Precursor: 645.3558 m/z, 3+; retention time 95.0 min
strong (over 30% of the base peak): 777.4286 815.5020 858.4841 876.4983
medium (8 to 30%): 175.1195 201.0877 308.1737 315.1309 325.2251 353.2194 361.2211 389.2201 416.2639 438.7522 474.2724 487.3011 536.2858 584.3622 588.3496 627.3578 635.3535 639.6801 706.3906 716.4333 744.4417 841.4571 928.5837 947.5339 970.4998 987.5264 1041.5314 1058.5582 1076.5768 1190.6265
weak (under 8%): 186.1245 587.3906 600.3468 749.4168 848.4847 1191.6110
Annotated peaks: 175.1195 [y1+], 201.0877 [internal AE], 308.1737 [b2+], 315.1309 [internal AEN], 389.2201 [b7++], 416.2639 [y4+], 438.7522 [b8++], 474.2724 [b9++], 487.3011 [y5+], 536.2858 [b4+], 588.3496 [y6+], 627.3578 [y7-H2O+], 635.3535 [b5+], 639.6801 [precursor-NH3+++], 706.3906 [b6+], 744.4417 [y8+], 777.4286 [b7+], 841.4571 [y9-NH3+], 858.4841 [y9+], 876.4983 [b8+], 947.5339 [b9+], 970.4998 [y10-NH3+], 987.5264 [y10+], 1041.5314 [y11-NH3+], 1058.5582 [y11+], 1076.5768 [b10+], 1190.6265 [b11+]
Candidates, best first:
* LH[Carbamidomethyl]VEVAAVAENVGTAGALR [0.45]
* [Carbamidomethyl]-LHVEVAAVAENVGTAGALR [0.30]
These differ only in where the modification sits.

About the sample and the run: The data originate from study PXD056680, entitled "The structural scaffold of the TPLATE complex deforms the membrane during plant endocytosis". The sample comes from Arabidopsis thaliana. The enzyme used for digestion was trypsin.